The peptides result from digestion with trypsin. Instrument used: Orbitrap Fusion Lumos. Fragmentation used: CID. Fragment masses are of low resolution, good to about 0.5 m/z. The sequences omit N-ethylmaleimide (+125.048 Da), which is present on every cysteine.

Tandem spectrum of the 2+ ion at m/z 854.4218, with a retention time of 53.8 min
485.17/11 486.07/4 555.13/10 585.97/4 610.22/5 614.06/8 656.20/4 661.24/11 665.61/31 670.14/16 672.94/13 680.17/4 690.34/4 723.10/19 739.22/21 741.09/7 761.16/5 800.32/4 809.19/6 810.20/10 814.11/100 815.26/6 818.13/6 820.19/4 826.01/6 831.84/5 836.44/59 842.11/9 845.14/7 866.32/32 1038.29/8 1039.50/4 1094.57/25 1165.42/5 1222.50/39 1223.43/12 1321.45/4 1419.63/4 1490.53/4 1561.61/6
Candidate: GEAEVGACPVGGAPVAAK (very strong, 99%)
Elemental formula: C73H118N20O25S
Calculated monoisotopic mass: 1706.8298 Da
Bond coverage: 12 of 17
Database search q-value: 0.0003
Measured neutral mass: 1706.829 Da
Order not shown by the fragments: A3-E4, P9-V10, G11-A13, P14-V15
Annotated peaks:
485.17  y5
486.07  b5
614.06  b7
661.24  y14++
670.14  y8
761.16  y16++
814.11  a8
826.01  y17++
842.11  b8
866.32  y10
1038.29  b10
1094.57  y11
1165.42  y12
1222.50  y13
1223.43  b13
1321.45  y14
1419.63  b15
1490.53  b16
1561.61  b17